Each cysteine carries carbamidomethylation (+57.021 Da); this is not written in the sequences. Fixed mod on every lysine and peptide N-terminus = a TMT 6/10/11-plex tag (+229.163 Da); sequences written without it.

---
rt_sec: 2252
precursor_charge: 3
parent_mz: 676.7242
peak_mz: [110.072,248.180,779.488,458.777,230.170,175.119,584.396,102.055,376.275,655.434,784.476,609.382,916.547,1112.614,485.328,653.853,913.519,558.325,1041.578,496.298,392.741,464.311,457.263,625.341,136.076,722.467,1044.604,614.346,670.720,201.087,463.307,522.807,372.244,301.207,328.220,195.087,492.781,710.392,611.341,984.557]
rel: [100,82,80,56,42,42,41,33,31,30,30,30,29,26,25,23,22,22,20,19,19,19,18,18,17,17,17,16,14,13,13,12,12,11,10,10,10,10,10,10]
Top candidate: AALVAEEAGAHGIIAHLR
Confidence: confident, 99%
Formula: C87[13C]4H151N26[15N]O25 | Mass error: +1.4 ppm | Matched intensity: 77% | From protein: Pyridoxine 5'-phosphate synthase (pdxJ, A0A6P1ZJU8) | Residues the ladder does not order: A15-L17
Peaks accounted for: 175.119 is y1 | 496.298 is y4 | 609.382 is y5 | 722.467 is y6 | 779.488 is y7 | 916.547 is y8 | 458.777 is y8²⁺ | 1044.604 is y10 | 522.807 is y10²⁺ | 558.325 is y11²⁺ | 301.207 is b1 | 372.244 is b2 | 485.328 is b3 | 584.396 is b4 | 655.434 is b5 | 784.476 is b6 | 913.519 is b7 | 984.557 is b8 | 1041.578 is b9 | 1112.614 is b10 | 625.341 is b11²⁺ | 653.853 is b12²⁺ | 710.392 is b13²⁺ | 670.720 is precursor-H2O³⁺ | 195.087 is internal-HG | 201.087 is internal-AE | 102.055 is imm(E) | 110.072 is imm(H) | 230.170 is cleaved tag

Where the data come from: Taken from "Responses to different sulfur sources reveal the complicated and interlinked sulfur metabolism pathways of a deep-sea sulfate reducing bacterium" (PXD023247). Species of origin: Oceanidesulfovibrio marinus. Sample details: run type: fraction series; strain: CS1; material: cells. Proteins were subjected to digestion with trypsin. Fragment spectra were generated by HCD and measured on Q Exactive Plus.